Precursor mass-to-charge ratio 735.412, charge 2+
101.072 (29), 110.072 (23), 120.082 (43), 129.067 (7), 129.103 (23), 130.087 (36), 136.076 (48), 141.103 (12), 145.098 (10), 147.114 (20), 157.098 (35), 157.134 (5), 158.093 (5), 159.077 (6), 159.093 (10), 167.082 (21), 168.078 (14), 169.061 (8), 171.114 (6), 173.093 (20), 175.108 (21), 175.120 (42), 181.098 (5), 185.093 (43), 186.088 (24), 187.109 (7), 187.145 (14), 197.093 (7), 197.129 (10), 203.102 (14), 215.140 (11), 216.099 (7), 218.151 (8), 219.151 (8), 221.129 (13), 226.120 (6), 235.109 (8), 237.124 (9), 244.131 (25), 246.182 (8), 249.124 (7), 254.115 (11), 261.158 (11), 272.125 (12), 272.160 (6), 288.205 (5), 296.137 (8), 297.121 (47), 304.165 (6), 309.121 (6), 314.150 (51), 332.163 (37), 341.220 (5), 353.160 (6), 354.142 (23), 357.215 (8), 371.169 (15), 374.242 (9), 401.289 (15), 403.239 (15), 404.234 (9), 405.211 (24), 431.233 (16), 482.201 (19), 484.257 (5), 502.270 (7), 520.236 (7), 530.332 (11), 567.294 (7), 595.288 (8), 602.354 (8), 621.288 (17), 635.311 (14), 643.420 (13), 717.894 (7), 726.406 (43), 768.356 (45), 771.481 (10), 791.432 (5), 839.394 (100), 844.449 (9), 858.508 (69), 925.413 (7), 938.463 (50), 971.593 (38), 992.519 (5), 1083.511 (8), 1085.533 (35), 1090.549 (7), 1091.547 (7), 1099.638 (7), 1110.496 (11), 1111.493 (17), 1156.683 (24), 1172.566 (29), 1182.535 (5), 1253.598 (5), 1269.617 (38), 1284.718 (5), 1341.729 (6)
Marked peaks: y1 +R at 175.120, y2 +L at 288.205, y3 +L at 401.289, y4 +E at 530.332, y5 +L at 643.420, y6 +Q at 771.481, y7 +S at 858.508, y8 +I at 971.593, y9 +Q at 1099.638, y10 +G at 1156.683, y11 +Q at 1284.718, b2 +QG at 186.088, b3 +Q at 314.150, b4 +G at 371.169, b2-H2O at 168.078, b2-NH3 at 169.061, b3-H2O at 296.137, b3-NH3 at 297.121, b4-H2O at 353.160, b4-NH3 at 354.142, b5-NH3 at 482.201, b6-NH3 at 595.288, a1 at 101.072, a2 at 158.093, p-H2O 2+ at 726.406
Proposed peptides: {"QGQGQISQLELLR": 0.99}
Mods: none | Calculated monoisotopic mass: 1468.7998 Da | Matched intensity: 31% | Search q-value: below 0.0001 | Source protein: Derlin (CAALFM_C502390CA, A0A1D8PNE9)

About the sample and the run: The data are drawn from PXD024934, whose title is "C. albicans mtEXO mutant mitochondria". In terms of species, the sample is from Candida albicans. Recorded for this sample: material: isolated mitochondria; extract: FASP trypsin digest. Protease for the digest: trypsin. How were the spectra acquired? On LTQ Orbitrap Elite, using HCD.